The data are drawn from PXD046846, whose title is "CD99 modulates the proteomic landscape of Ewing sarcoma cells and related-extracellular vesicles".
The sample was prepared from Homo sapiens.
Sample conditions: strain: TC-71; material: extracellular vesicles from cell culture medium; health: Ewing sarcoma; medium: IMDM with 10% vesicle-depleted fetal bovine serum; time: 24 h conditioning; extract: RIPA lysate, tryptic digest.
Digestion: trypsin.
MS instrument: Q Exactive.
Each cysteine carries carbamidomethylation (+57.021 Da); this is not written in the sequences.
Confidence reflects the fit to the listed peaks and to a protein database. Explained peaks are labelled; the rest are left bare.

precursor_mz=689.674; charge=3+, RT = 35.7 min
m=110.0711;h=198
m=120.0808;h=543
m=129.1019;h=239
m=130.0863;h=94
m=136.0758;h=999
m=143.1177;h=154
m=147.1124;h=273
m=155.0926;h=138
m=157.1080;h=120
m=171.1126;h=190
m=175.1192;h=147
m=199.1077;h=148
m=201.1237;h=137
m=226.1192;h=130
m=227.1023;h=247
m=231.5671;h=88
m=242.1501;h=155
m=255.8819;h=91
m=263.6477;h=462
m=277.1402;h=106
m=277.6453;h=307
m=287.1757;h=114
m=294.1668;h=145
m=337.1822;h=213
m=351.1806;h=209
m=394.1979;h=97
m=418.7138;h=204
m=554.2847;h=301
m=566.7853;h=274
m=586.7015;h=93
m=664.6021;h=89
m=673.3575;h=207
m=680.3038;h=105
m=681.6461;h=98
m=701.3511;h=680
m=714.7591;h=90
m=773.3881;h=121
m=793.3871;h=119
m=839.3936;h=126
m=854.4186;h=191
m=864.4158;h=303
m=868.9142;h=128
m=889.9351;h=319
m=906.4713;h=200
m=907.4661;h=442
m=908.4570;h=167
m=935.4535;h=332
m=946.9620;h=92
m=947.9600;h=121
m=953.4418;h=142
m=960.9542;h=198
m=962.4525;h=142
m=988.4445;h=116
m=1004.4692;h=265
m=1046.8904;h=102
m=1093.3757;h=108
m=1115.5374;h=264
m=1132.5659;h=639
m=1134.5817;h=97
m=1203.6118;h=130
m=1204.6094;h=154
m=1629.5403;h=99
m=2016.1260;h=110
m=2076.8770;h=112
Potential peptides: unassigned
Precursor neutral mass: 2066.000 Da